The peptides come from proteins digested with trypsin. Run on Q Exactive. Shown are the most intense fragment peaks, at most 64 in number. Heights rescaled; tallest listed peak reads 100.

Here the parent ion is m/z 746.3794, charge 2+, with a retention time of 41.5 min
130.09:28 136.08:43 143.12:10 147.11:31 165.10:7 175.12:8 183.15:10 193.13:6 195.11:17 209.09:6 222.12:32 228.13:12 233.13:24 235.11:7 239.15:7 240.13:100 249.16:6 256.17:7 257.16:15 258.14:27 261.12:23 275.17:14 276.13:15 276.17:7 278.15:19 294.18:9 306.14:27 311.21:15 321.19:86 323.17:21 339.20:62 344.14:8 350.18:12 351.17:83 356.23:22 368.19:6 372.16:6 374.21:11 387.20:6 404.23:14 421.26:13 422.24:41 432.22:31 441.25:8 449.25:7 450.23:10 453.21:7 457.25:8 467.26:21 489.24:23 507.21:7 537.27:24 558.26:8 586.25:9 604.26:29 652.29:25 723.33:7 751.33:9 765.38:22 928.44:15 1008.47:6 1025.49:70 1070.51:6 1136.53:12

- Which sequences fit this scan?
  [Gln->pyro-Glu]-QKVQPYLDDFQK
ID confidence: near certain

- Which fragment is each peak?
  {"b2+": 240.13, "b3-H2O+": 321.19, "y8+": 1025.49, "b3+": 339.20, "immonium Y": 136.08, "y3+": 422.24, "b2-H2O+": 222.12, "y1+": 147.11, "int(PYLDD)": 604.26, "y1-NH3+": 130.09, "y2-NH3+": 258.14, "y5+": 652.29, "y4+": 537.27, "int(PY-CO)": 233.13, "int(PYLD)": 489.24, "int(PY)": 261.12, "y6+": 765.38, "int(KVQ)": 356.23, "b4+": 467.26, "y7+": 928.44, "int(FQ)": 276.13, "y2-H2O+": 257.16, "a3+": 311.21, "y3-H2O+": 404.23, "y2+": 275.17, "y9-NH3+": 1136.53, "int(VQ)": 228.13, "int(PYL)": 374.21, "b4-NH3+": 450.23, "int(PYLDDF)": 751.33, "b4-H2O+": 449.25, "int(YLDD)": 507.21, "y8-NH3+": 1008.47, "b9+": 1070.51}

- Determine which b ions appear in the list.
  b2, b3, b4 and b9.